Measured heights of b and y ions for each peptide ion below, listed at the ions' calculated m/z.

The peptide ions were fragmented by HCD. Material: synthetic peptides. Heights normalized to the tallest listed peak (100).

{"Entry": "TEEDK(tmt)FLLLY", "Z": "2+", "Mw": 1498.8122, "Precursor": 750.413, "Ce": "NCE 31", "mz_values": [182.081,231.098,295.165,360.140,416.716,490.250,546.792,832.425,979.493,1092.578,1205.661], "intensity_values": [33,26,68,13,21,17,29,62,58,97,100], "assignment": ["y1","b2","y2","b3","b5++","b6++","b7++","b5","b6","b7","b8"]}

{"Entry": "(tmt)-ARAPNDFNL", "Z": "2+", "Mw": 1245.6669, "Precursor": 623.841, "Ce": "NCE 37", "mz_values": [132.102,246.145,301.207,370.224,427.738,457.308,501.272,528.346,558.293,719.336,854.468,1001.537], "intensity_values": [2,4,1,4,100,3,9,1,17,1,7,1], "assignment": ["y1","y2","b1","b5++","b6++","b2","b7++","b3","b8++","y6","b6","b7"]}

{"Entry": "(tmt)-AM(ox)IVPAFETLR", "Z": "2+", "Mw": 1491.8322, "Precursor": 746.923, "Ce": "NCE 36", "mz_values": [175.119,288.203,301.207,389.251,448.243,518.293,561.327,660.395,665.362,736.399,828.485,833.452,932.520,975.553,1045.604,1104.596,1192.639,1205.644,1318.728], "intensity_values": [82,8,62,34,19,3,30,55,6,3,20,100,43,8,37,10,7,5,6], "assignment": ["y1","y2","b1","y3","b2","y4","b3","b4","y5","y6","b6","y7","y8","b7","y9","b8","y10","b9","b10"]}

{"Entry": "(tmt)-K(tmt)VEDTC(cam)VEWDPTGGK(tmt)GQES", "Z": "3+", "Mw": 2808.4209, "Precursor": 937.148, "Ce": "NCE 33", "mz_values": [235.092,294.218,343.752,408.273,446.240,465.787,496.764,516.310,545.291,587.428,596.326,602.804,645.860,686.497,695.844,710.381,777.430,803.421,815.539,834.452,860.934,891.473,909.461,930.566,992.521,1031.614,1089.574,1191.644,1204.601,1290.713,1390.680,1419.755,1519.723,1605.835,1720.862], "intensity_values": [1,3,3,9,3,51,3,8,42,9,59,4,39,4,2,100,5,10,3,11,71,24,3,12,11,4,75,5,16,4,6,8,2,2,3], "assignment": ["y2","b1++","b2++","b3++","y7++","b4++","y8++","b5++","y9++","b1","b6++","y10++","b7++","b2","y11++","b8++","y5","b9++","b3","y6","b10++","y7","b11++","b4","y8","b5","y9","b6","y10","b7","y11","b8","y12","b9","b10"]}

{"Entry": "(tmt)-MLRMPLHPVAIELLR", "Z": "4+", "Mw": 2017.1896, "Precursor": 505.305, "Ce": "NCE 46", "mz_values": [175.119,288.203,315.702,361.211,370.216,381.222,401.287,429.748,474.295,486.290,524.319,530.330,554.820,603.346,615.367,630.396,643.414,652.880,688.399,714.451,761.436,813.519,858.489,910.572,971.573], "intensity_values": [85,15,51,23,2,13,38,36,19,72,4,40,98,6,4,11,32,6,4,100,4,28,4,13,21], "assignment": ["y1","y2","b3++","b1","b7+++","b4++","y3","b5++","b2","b6++","y9++","y4","b7++","b8++","b14+++","b3","y5","b9++","b10++","y6","b4","y7","b5","y8","b6"]}

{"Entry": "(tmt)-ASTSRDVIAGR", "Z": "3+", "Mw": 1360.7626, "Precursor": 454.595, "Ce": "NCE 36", "mz_values": [175.119,232.140,301.207,303.178,366.714,388.239,416.262,424.227,473.761,489.287,515.330,530.303,531.289,565.822,576.319,594.333,630.357], "intensity_values": [100,11,7,45,18,18,40,44,21,17,35,21,9,19,16,22,29], "assignment": ["y1","y2","b1","y3","b5++","b2","y4","b6++","b7++","b3","y5","b8++","y10++","b9++","b4","b10++","y6"]}

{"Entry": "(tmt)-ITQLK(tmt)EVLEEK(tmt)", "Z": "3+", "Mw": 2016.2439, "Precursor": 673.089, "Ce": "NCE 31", "mz_values": [343.254,376.276,444.302,505.318,521.855,572.361,586.376,634.361,635.910,666.911,685.445,692.452,723.453,747.445,756.974,787.482,821.495,838.006,846.513,975.556], "intensity_values": [30,22,6,23,32,11,69,32,100,23,7,56,13,47,42,13,22,77,22,12], "assignment": ["b1","y1","b2","y2","b5++","b3","b6++","y3","b7++","y7++","b4","b8++","y8++","y4","b9++","y9++","b10++","y10++","y5","y6"]}

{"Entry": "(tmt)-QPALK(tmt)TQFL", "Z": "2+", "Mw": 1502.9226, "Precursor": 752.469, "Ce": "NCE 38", "mz_values": [279.170,358.229,455.282,498.834,526.319,549.358,573.858,613.387,686.921,865.534,978.619,1049.656,1146.708], "intensity_values": [2,100,2,8,9,6,3,15,6,7,4,2,29], "assignment": ["y2","b1","b2","b5++","b3","b6++","y8++","b7++","b8++","y5","y6","y7","y8"]}

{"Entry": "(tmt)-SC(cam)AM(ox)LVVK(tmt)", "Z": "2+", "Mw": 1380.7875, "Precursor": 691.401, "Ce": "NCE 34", "mz_values": [317.202,376.276,475.344,477.233,548.270,574.413,687.497,695.305,808.389,834.532,905.569,907.458,1006.526,1065.600], "intensity_values": [36,100,72,30,32,41,29,17,14,4,3,17,11,3], "assignment": ["b1","y1","y2","b2","b3","y3","y4","b4","b5","y5","y6","b6","b7","y7"]}

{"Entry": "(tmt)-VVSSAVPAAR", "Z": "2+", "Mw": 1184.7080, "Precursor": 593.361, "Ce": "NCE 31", "mz_values": [175.119,246.156,329.239,414.246,428.307,513.314,515.339,584.352,602.371,671.383,673.408,758.416,772.477,857.484,940.567,1011.604], "intensity_values": [45,2,49,16,25,5,11,37,13,62,55,49,100,94,11,18], "assignment": ["y1","y2","b1","y4","b2","y5","b3","y6","b4","y7","b5","y8","b6","y9","b8","b9"]}